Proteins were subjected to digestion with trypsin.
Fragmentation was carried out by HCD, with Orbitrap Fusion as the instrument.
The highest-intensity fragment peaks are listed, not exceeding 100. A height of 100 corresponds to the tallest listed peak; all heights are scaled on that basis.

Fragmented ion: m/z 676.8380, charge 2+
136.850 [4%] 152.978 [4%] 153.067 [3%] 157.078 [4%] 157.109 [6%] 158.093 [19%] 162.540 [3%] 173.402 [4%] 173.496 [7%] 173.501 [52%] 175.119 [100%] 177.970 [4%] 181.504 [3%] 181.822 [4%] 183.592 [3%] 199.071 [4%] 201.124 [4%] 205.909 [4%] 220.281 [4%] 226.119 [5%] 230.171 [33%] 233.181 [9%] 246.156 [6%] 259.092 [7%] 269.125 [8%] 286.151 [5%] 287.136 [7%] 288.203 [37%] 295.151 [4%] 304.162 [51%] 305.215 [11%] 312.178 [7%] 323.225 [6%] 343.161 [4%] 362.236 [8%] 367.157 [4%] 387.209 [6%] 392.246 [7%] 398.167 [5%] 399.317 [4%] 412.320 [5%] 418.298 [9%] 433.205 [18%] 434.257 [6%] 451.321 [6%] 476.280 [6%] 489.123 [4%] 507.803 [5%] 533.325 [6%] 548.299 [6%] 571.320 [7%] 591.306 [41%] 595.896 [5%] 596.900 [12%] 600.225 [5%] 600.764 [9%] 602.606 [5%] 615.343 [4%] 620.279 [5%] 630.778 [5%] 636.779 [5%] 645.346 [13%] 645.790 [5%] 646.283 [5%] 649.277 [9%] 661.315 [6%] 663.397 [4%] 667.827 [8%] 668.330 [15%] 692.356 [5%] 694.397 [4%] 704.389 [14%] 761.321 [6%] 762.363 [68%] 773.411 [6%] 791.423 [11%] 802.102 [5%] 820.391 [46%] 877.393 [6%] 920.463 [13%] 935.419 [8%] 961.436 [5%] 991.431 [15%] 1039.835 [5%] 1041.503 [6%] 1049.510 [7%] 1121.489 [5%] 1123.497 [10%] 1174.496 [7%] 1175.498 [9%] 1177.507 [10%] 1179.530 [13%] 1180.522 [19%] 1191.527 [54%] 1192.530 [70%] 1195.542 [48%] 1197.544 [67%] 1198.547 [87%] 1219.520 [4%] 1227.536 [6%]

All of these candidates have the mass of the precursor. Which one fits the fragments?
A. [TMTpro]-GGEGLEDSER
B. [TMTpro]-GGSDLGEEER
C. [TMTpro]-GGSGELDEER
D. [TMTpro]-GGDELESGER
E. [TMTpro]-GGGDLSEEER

Answer: E, [TMTpro]-GGGDLSEEER. Compare the matched b and y ions: 6 for A, 8 for B, 9 for C, 5 for D and 14 for E.

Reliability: highly likely
Fragment assignments: 175.119 [y1], 762.363 [y6], 304.162 [y2], 591.306 [b4], 158.093 [y1-NH3], 433.205 [y3], 991.431 [y9], 704.389 [b5], 920.463 [b7], 305.215 [intact tag], 791.423 [b6], 649.277 [y5], 667.827 [p-H2O^2], 362.236 [b1], 1049.510 [b8], 287.136 [y2-NH3], 476.280 [b3], 773.411 [b6-H2O], 157.109 [y1-H2O], 877.393 [y7], 286.151 [y2-H2O], 343.161 [internal GGDL]